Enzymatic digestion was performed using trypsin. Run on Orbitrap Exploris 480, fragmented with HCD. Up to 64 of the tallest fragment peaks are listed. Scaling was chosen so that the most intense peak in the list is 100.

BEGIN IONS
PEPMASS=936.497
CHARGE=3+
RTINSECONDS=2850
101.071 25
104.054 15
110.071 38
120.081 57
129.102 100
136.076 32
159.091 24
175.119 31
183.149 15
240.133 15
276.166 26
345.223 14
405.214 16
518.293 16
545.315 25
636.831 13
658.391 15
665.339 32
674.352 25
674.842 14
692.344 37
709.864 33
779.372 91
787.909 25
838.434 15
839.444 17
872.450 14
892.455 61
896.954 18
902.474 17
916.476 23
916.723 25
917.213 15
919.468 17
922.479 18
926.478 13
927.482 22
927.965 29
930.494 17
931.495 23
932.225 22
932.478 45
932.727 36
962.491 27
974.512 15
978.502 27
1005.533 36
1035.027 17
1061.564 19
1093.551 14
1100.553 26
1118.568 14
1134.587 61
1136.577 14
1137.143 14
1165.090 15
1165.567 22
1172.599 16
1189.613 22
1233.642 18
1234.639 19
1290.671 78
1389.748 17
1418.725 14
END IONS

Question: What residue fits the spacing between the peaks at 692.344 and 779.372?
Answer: The residue mass of serine (S) is 87.032, which matches the gap of 87.028.

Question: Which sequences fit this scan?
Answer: MNQAPHVAIVGATGAVGVEILSC(pam)LETR
Confidence: 90%
Competing matches: n/a

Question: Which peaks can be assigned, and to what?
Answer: Q immonium (101.071), M immonium (104.054), H immonium (110.071), y1+ (175.119), y2+ (276.166), y3+ (405.214), y4+ (518.293), b13-H2O++ (636.831), b14-H2O++ (665.339), b14++ (674.352), y5+ (692.344), b15++ (709.864), y6+ (779.372), b17++ (787.909), y7+ (892.455), prec-H2O+++ (930.494), b9+ (962.491), y8+ (1005.533), b10+ (1061.564), b11-H2O+ (1100.553), b11+ (1118.568), y9+ (1134.587), b23-H2O++ (1136.577), b12-NH3+ (1172.599), b12+ (1189.613), y10+ (1233.642), y10+ iso1 (1234.639), b13+ (1290.671), y12+ (1389.748), b15+ (1418.725)

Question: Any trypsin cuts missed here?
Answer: There are none.

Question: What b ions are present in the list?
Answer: b9, b10, b11, b12, b13, b14, b15 and b17.